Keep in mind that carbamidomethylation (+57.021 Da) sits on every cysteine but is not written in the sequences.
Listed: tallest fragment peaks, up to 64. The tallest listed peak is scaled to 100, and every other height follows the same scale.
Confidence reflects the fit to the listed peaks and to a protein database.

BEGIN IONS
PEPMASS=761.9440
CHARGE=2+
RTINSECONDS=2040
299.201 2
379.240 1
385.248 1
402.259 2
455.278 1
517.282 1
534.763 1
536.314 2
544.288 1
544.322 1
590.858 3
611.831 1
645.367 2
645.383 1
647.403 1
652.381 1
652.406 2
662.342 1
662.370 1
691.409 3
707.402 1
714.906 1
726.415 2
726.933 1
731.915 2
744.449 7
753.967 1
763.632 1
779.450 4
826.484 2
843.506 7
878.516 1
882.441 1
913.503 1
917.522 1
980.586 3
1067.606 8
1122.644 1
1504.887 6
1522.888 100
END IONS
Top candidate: AASILSHVVKDNLR (confidence 90%)
Mass error: +7.0 ppm
Intensity explained: 78%
Measured neutral mass: 1521.873 Da
Stretches of unproven order: A2-S3, D11-R14
Labelled peaks:
517.282: y4
645.367: y5
744.449: y6
843.506: y7
980.586: y8
1067.606: y9
590.858: y10^2
647.403: y11^2
726.415: y13^2
779.450: b8
878.516: b9
826.484: y7-NH3
662.370: b7-H2O
1522.888: parent

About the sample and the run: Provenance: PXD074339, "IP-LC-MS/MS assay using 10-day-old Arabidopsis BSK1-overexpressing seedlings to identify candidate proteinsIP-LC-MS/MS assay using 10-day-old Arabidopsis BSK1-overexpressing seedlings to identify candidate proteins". Species: Arabidopsis thaliana. Sample details: material: seedlings; time: 10 days; extract: anti-GFP immunoprecipitation. Enzymatic digestion was performed using trypsin. Fragmentation was carried out by CID, with timsTOF Pro as the instrument.